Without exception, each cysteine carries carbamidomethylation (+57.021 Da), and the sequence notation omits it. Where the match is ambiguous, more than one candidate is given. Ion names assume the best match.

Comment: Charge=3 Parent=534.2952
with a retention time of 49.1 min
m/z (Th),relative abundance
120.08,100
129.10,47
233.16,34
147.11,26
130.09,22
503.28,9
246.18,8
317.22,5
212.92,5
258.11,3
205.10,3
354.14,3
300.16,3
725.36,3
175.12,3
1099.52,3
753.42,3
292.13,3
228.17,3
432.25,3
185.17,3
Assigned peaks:
* 147.11 = y1 +K
* 246.18 = y2 +V
* 317.22 = y3 +A
* 432.25 = y4 +D
* 503.28 = y5 +A
* 753.42 = y7 +HI
* 129.10 = y1-H2O
* 130.09 = y1-NH3
* 228.17 = y2-H2O
* 233.16 = a2
* 205.10 = internal FG
* 258.11 = internal ADA
* 292.13 = internal FGS
* 300.16 = internal IAD
* 354.14 = internal TDH
* 120.08 = imm(F)
Match: LFGSVKTDHIADAVK (high, 90%)
Mods: none
Molecular formula: C72H117N19O22
Theoretical neutral mass: 1599.8621 Da
Error: +1.1 ppm
Matched intensity: 94%
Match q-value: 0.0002
Observed mass: 1599.864 Da

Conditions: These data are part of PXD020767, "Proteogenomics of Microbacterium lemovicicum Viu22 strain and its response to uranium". Derived from Microbacterium sp. LEw-1055. Sample conditions: strain: Viu22. Peptides were produced with trypsin as the protease. Instrument of acquisition: Q Exactive HF.